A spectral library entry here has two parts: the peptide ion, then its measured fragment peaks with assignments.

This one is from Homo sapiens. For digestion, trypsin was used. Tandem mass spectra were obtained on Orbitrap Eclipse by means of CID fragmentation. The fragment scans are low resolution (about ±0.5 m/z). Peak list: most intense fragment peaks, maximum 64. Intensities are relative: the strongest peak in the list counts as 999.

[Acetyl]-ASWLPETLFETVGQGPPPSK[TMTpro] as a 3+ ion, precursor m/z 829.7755
366.8	80	y(4)²⁺
369.1	39	b(3)-H2O
387.3	99	b(3)
415.3	212	y(5)²⁺
443.9	95	y(6)²⁺
451.3	104	y(1)
498.9	37	?
500.2	171	b(4)
501.2	39	b(4) isotope
508.0	106	y(7)²⁺
536.4	104	y(8)²⁺
573.4	45	?
586.0	49	y(9)²⁺
635.5	86	y(3)
636.5	50	?
701.0	117	y(11)²⁺
708.0	43	?
715.8	50	?
722.3	43	?
723.2	38	?
732.4	131	y(4)
751.6	50	?
757.4	89	?
764.5	51	?
768.9	41	?
773.6	51	?
774.6	91	y(12)²⁺
775.8	37	?
792.2	40	?
794.2	57	?
798.1	73	?
798.9	56	?
803.4	50	?
806.9	66	?
808.2	45	?
810.1	42	?
812.1	265	?
813.1	41	?
814.1	48	?
815.0	39	?
818.1	39	?
873.2	47	?
886.5	62	y(6)
967.2	40	?
968.2	41	?
986.0	163	?
994.8	999	y(16)²⁺
995.7	193	?
1015.9	40	?
1019.3	106	b(19)²⁺
1020.0	38	?
1051.3	194	y(17)²⁺
1052.1	39	?
1107.5	37	?
1157.2	67	?
1159.5	59	?
1317.5	38	b(11)
1398.8	47	b(12)-H2O
1399.8	64	?
1416.7	46	b(12)
1473.8	41	b(13)
1474.6	49	?
1658.8	74	b(15)
1659.9	81	b(15) isotope
Conf.: high